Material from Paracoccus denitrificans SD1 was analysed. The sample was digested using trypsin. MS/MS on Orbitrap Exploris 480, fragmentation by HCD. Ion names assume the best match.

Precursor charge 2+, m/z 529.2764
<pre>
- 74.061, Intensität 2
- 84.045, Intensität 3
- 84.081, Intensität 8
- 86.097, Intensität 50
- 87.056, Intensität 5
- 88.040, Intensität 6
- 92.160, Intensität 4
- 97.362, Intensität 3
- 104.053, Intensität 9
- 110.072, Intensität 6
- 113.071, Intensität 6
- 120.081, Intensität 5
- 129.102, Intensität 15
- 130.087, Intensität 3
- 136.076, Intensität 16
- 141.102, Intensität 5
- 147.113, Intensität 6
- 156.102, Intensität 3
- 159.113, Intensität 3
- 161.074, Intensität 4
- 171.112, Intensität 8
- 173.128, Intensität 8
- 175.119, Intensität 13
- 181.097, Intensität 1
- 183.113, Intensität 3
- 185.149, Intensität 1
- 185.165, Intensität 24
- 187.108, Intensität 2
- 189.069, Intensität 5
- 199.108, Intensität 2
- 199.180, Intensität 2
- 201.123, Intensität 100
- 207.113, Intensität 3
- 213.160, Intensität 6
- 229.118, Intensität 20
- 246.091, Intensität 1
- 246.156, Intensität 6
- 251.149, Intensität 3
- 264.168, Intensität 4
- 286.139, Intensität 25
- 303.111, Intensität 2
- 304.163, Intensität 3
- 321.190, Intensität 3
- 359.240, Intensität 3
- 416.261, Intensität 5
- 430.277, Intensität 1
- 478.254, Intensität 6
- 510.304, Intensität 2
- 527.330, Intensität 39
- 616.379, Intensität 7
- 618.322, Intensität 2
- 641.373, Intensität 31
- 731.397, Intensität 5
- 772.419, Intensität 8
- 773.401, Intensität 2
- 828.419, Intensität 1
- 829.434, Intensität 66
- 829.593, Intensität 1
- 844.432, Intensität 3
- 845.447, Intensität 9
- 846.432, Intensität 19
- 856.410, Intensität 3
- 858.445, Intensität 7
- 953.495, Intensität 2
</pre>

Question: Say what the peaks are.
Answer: 175.12 (y1); 246.16 (y2); 359.24 (y3); 430.28 (y4); 527.33 (y5); 264.17 (y5++); 641.37 (y6); 321.19 (y6++); 772.42 (y7); 829.43 (y8); 229.12 (b2); 286.14 (b3); 510.30 (y5-NH3); 88.04 (a1); 201.12 (a2); 161.07 (internal-GM-CO); 171.11 (internal-IG); 189.07 (internal-GM); 246.09 (internal-MN); 303.11 (internal-GMN); 86.10 (immonium L/I); 87.06 (immonium N); 104.05 (immonium M)

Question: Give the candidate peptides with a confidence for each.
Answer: {"DIGMNPALAR": "high"}

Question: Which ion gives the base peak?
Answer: m/z: 201.123 | Ion: a2 | Description: the first 2 residues (DI), charge 1+, minus CO

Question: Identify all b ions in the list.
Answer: b2 and b3.

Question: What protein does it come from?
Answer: RpsU-divergently transcribed protein (Pden_2268, A1B4B6), residues 32 to 41.

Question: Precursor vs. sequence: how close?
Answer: m/z calculated: 529.2766. Resulting error: -0.3 ppm.